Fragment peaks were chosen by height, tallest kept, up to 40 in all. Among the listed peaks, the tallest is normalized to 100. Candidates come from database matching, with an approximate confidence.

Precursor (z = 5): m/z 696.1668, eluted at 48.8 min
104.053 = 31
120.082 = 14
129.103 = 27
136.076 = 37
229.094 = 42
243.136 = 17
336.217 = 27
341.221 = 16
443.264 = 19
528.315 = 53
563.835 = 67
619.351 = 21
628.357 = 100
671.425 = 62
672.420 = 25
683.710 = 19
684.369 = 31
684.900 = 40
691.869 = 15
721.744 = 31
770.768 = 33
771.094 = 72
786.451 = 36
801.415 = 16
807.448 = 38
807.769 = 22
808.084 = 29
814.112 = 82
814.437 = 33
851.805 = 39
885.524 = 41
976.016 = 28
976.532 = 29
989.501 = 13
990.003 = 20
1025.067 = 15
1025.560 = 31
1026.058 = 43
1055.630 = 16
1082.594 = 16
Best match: VKALPDGMGFNALTGEYVNMIEAGIVDPAKVTR
Assignment confidence: 90%
Formula: C154H250N40O47S2
Theoretical neutral mass: 3475.7843 Da
Explained intensity: 51%
Cleavages seen: 10 of 32
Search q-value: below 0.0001
Protein match: Chaperonin GroEL (groEL, A0A1M6E6S5)
Assignments:
104.053 = 31 [imm M]
120.082 = 14 [imm F]
129.103 = 27 [unknown]
136.076 = 37 [imm Y]
229.094 = 42 [unknown]
243.136 = 17 [internal-IE]
336.217 = 27 [y6²⁺]
341.221 = 16 [internal-AGIV]
443.264 = 19 [y8²⁺]
528.315 = 53 [y10²⁺]
563.835 = 67 [y11²⁺]
619.351 = 21 [y12-H2O²⁺]
628.357 = 100 [y12²⁺]
671.425 = 62 [y6]
672.420 = 25 [unknown]
683.710 = 19 [unknown]
684.369 = 31 [unknown]
684.900 = 40 [y13²⁺]
691.869 = 15 [unknown]
721.744 = 31 [unknown]
770.768 = 33 [unknown]
771.094 = 72 [unknown]
786.451 = 36 [y7]
801.415 = 16 [b16²⁺]
807.448 = 38 [y15²⁺]
807.769 = 22 [unknown]
808.084 = 29 [unknown]
814.112 = 82 [unknown]
814.437 = 33 [unknown]
851.805 = 39 [unknown]
885.524 = 41 [y8]
976.016 = 28 [unknown]
976.532 = 29 [unknown]
989.501 = 13 [b19²⁺]
990.003 = 20 [b19²⁺ isotope]
1025.067 = 15 [unknown]
1025.560 = 31 [unknown]
1026.058 = 43 [unknown]
1055.630 = 16 [y10]
1082.594 = 16 [unknown]

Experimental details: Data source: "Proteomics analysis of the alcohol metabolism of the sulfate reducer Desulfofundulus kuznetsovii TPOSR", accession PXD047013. Source species: Desulfofundulus sp. TPOSR. Sample conditions: strain: TPOSR (DSM 110707); genome: GCF_011393055.1; material: cells; treatment: lactate (20 mM) as electron donor; time: mid-exponential phase. Digestion protease: trypsin. Fragment spectra were generated by HCD and measured on Orbitrap Exploris 480.